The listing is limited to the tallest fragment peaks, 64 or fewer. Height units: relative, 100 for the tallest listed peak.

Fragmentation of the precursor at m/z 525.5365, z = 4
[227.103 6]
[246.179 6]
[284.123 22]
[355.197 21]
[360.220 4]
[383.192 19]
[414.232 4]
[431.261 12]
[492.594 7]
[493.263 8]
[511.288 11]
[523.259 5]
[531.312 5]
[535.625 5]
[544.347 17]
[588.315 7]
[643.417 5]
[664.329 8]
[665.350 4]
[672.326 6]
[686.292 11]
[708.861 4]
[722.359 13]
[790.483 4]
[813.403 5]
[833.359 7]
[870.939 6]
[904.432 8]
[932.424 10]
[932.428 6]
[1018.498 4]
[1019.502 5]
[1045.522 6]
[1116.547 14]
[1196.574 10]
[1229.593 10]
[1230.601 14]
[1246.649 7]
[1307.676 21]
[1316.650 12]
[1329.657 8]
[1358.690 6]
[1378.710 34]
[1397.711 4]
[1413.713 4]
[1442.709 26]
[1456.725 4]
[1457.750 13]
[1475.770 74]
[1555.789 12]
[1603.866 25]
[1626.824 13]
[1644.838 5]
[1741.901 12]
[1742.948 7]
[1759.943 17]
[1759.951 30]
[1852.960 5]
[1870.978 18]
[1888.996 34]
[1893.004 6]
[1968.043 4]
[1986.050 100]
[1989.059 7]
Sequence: LPEGVKPAMDRDFVIANVK
Conf.: 0.99
Modifications: none
Molecular formula: C94H155N25O27S
Calculated mass: 2098.1245 Da
Mass error: -3.6 ppm
Explained intensity: 61%
Bond coverage: 14 of 18
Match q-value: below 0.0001
Taxon: Caulobacter vibrioides
Stretches of unproven order: G4-V5, M9-D10, R11-D12, V18-K19
Ions assigned:
[227.103 6] = PE internal
[246.179 6] = y2
[284.123 22] = PEG internal
[355.197 21] = unassigned
[360.220 4] = y3
[383.192 19] = PEGV internal
[414.232 4] = y4-NH3
[431.261 12] = y4
[492.594 7] = y13+++
[493.263 8] = unassigned
[511.288 11] = PEGVK internal
[523.259 5] = unassigned
[531.312 5] = y9++
[535.625 5] = unassigned
[544.347 17] = y5
[588.315 7] = unassigned
[643.417 5] = y6
[664.329 8] = unassigned
[665.350 4] = unassigned
[672.326 6] = unassigned
[686.292 11] = PAMDRD internal
[708.861 4] = unassigned
[722.359 13] = unassigned
[790.483 4] = y7
[813.403 5] = unassigned
[833.359 7] = unassigned
[870.939 6] = unassigned
[904.432 8] = unassigned
[932.424 10] = unassigned
[932.428 6] = unassigned
[1018.498 4] = unassigned
[1019.502 5] = unassigned
[1045.522 6] = unassigned
[1116.547 14] = unassigned
[1196.574 10] = unassigned
[1229.593 10] = unassigned
[1230.601 14] = unassigned
[1246.649 7] = unassigned
[1307.676 21] = y11
[1316.650 12] = unassigned
[1329.657 8] = unassigned
[1358.690 6] = unassigned
[1378.710 34] = y12
[1397.711 4] = unassigned
[1413.713 4] = unassigned
[1442.709 26] = unassigned
[1456.725 4] = b13
[1457.750 13] = y13-H2O
[1475.770 74] = y13
[1555.789 12] = b14
[1603.866 25] = y14
[1626.824 13] = unassigned
[1644.838 5] = unassigned
[1741.901 12] = unassigned
[1742.948 7] = unassigned
[1759.943 17] = unassigned
[1759.951 30] = y16
[1852.960 5] = unassigned
[1870.978 18] = y17-H2O
[1888.996 34] = y17
[1893.004 6] = unassigned
[1968.043 4] = y18-H2O
[1986.050 100] = y18
[1989.059 7] = unassigned

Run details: This one is from Caulobacter vibrioides NA1000. Experimental condition: strain: NA1000; material: whole cells. Digestion of the proteins employed trypsin. MS used: timsTOF Pro.